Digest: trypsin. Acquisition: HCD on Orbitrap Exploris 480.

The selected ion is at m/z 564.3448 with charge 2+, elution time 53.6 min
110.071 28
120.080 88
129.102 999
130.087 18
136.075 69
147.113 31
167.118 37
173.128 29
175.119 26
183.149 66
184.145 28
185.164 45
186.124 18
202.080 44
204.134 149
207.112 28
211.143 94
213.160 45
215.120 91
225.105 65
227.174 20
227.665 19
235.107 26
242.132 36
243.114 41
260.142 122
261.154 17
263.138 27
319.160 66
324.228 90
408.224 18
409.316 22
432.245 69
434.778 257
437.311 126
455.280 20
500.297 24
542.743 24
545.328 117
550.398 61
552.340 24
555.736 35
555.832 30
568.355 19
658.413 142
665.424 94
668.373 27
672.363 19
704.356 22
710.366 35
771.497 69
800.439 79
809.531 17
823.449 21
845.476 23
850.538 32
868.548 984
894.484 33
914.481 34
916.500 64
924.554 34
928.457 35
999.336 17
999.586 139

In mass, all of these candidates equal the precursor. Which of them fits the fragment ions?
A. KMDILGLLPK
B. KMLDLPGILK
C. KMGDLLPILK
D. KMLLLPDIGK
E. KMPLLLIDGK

E, sequence KMPLLLIDGK. How many b and y ions match? 6 for A, 6 for B, 6 for C, 9 for D and 14 for E.

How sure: confident
Peak assignments: 129.102 y1-H2O | 130.087 y1-NH3 | 147.113 y1 | 183.149 internal PL-CO | 186.124 y2-H2O | 204.134 y2 | 211.143 internal PL | 227.174 internal LL | 242.132 b2-H2O | 243.114 b2-NH3 | 260.142 b2 | 319.160 y3 | 324.228 internal PLL | 432.245 y4 | 434.778 y8++ | 437.311 internal PLLL | 500.297 y9++ | 545.328 y5 | 550.398 internal PLLLI | 555.832 precursor-NH3++ | 658.413 y6 | 665.424 internal PLLLID | 771.497 y7 | 809.531 b7 | 850.538 y8-H2O | 868.548 y8 | 924.554 b8 | 999.586 y9